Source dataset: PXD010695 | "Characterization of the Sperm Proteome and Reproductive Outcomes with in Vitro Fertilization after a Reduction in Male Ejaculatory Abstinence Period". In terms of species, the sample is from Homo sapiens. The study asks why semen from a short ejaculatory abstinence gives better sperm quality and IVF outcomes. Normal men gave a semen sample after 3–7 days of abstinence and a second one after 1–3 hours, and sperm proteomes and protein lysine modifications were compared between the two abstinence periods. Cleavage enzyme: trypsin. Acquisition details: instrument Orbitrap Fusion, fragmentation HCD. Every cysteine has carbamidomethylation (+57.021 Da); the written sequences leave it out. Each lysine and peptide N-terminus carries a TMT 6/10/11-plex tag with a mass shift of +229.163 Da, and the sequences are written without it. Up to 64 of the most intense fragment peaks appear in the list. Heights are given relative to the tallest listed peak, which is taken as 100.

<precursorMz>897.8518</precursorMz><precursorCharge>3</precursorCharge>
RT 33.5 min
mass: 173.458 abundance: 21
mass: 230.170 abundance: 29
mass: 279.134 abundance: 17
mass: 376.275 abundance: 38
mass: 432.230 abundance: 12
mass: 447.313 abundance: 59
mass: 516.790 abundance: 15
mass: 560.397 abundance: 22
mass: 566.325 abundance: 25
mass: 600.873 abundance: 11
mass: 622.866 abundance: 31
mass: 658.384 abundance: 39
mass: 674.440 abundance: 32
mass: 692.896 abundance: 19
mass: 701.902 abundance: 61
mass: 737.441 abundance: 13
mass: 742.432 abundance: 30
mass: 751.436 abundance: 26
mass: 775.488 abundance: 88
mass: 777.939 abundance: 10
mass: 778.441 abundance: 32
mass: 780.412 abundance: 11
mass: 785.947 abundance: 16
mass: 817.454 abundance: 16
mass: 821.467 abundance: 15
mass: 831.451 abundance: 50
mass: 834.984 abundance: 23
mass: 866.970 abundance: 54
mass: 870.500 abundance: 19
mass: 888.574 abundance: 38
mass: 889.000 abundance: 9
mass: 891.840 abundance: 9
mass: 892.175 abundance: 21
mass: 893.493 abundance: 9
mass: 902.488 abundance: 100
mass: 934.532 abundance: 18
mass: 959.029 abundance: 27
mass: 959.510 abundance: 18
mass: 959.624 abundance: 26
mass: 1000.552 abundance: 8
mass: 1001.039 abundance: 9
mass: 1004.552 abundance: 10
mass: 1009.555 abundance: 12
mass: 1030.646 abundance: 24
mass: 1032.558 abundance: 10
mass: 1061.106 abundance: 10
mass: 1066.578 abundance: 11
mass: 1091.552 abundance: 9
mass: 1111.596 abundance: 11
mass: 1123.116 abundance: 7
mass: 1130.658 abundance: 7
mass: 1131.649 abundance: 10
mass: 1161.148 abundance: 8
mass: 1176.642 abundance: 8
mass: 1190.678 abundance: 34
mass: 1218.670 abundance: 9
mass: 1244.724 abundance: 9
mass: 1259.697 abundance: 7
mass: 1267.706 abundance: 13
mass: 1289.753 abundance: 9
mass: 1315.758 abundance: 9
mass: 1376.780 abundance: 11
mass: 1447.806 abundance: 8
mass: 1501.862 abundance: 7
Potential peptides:
#1 SDNKEVLASVCAAITNIAK - 99%
Modifications: only the fixed ones | Calculated monoisotopic mass: 2690.5245 Da | Cleavages seen: 15 of 18 | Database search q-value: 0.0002 | Protein: Outer dynein arm-docking complex subunit 2 (ODAD2, Q5T2S8) | Position in protein: 892-910 | Species: Homo sapiens | Measured neutral mass: 2690.534 Da | Order not fixed by the main ion series: S1-D2, N3-E5
Marked peaks:
ion	m/z
tag ion	230.170
y1	376.275
b2	432.230
y2	447.313
b5^2	516.790
y3	560.397
b6^2	566.325
b7^2	622.866
b8^2	658.384
y4	674.440
b9-H2O^2	692.896
b9^2	701.902
b10-H2O^2	742.432
b10^2	751.436
y5	775.488
b11^2	831.451
b12^2	866.970
y6	888.574
p-H2O^3	891.840
p-NH3^3	892.175
b13^2	902.488
b14^2	959.029
b15-H2O^2	1000.552
b15-NH3^2	1001.039
b15^2	1009.555
y8	1030.646
b16^2	1066.578
b17^2	1123.116
y17^2	1130.658
b6	1131.649
y9	1190.678
b7	1244.724
y10	1289.753
b8	1315.758
y11	1376.780
y12	1447.806
b10	1501.862